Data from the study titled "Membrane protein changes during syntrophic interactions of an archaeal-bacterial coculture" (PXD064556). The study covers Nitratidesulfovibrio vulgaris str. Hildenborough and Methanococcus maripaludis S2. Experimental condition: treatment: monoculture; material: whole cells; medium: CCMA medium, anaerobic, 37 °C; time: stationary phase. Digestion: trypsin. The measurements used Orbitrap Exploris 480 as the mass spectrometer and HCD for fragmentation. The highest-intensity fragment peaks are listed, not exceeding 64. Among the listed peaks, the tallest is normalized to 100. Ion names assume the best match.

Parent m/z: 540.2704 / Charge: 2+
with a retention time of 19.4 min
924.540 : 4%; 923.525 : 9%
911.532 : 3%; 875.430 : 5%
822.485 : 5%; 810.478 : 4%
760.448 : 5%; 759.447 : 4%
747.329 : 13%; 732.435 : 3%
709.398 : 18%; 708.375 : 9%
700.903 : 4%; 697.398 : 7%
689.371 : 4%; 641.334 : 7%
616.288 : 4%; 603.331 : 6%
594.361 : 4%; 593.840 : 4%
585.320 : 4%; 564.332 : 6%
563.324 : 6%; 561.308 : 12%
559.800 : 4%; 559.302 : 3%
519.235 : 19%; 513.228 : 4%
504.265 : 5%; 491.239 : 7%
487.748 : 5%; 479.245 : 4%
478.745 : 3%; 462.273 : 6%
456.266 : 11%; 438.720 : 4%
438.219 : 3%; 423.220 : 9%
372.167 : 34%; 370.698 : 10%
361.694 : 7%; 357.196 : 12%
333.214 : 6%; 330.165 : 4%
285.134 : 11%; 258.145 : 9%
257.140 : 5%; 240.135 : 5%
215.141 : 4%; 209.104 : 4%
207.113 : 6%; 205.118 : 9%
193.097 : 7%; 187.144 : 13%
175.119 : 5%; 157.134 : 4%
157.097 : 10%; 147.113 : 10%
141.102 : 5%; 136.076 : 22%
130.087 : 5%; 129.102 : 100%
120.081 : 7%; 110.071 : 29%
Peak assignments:
mz,ion
110.071,imm(H)
120.081,imm(F)
136.076,imm(Y)
205.118,y2
207.113,a2
333.214,y3
357.196,internal-PMK
372.167,b3
423.220,y7^2+
438.219,b7^2+
438.720,b7^2+ M+1
456.266,internal-PMKV
478.745,b8-18^2+
479.245,b8-18^2+ M+1
487.748,b8^2+
491.239,a4
504.265,internal-FPMK
513.228,internal-HFPM
519.235,b4
561.308,y5
616.288,b5
708.375,y6
747.329,b6
875.430,b7
Top candidate: YAHFPMKVS - 99%
Theoretical neutral mass: 1078.5270 Da
Precursor mass error: -0.7 ppm
Taxon: Methanococcus maripaludis
Measured neutral mass: 1078.526 Da
Peptide ends: one end was not made by the enzyme